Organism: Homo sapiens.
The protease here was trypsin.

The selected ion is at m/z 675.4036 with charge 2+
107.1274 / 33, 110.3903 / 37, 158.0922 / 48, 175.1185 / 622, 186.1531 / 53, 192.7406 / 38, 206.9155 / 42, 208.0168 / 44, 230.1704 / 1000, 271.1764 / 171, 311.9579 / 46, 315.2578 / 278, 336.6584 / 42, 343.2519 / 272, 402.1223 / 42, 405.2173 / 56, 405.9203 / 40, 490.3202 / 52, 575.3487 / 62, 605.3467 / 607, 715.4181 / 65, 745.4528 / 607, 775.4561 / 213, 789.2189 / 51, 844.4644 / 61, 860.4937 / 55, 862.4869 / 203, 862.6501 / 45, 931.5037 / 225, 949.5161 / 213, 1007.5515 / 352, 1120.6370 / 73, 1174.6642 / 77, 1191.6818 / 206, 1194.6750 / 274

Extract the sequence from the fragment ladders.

With m/z 675.4036 and charge 2+, the precursor has a neutral mass of 1348.793 Da.

y ladder as read from the C-terminus, with water plus a proton (19.018) as the base:
y1 175.1185: +156.1007 = R
y 575.3487: +400.2302 = a gap (residues unknown)
y 745.4528: +170.1041 = possibly A + V, or G + L/I
y 1007.5515: +262.0987 = possibly D + F, or M + M
Spacing between the final y ion and MH+: 342.25 = L/I with the terminal +229.16

With a proton (1.007) as the starting point, the b ladder from the N-terminus reads:
b1 343.2519: +342.2446 = L/I with the terminal +229.16
b2 490.3202: +147.0683 = F
b3 605.3467: +115.0265 = D
b5 775.4561: +170.1094 = possibly A + V, or G + L/I
b6 862.4869: +87.0308 = S
b7 949.5161: +87.0292 = S
Remainder from the last b ion to MH+ minus water: 382.27 = a gap (residues unknown)

b 949.5161 plus y 175.1185 differs from the neutral mass plus two protons by 226.17 = possibly L/I + L/I

Combined: [TMT6plex]-LFD<gap 170.1094>SS<gap 226.17>R. These steps give only the mass of each gap. L = Leu or Ile.

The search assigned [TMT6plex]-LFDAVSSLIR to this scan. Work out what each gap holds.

Gap 170.1094 -> AV (170.106)
Gap 226.17 -> LI (226.168)
Peptide mass: 1348.792 Da (calculated).

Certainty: 0.99
Matched peaks: [(158.0922, "y1-NH3"), (175.1185, "y1"), (230.1704, "tag ion"), (271.1764, "y2-NH3"), (315.2578, "a1"), (343.2519, "b1"), (490.3202, "b2"), (575.3487, "y5"), (605.3467, "b3"), (745.4528, "y7"), (775.4561, "b5"), (844.4644, "b6-H2O"), (862.4869, "b6"), (931.5037, "b7-H2O"), (949.5161, "b7"), (1007.5515, "y9")]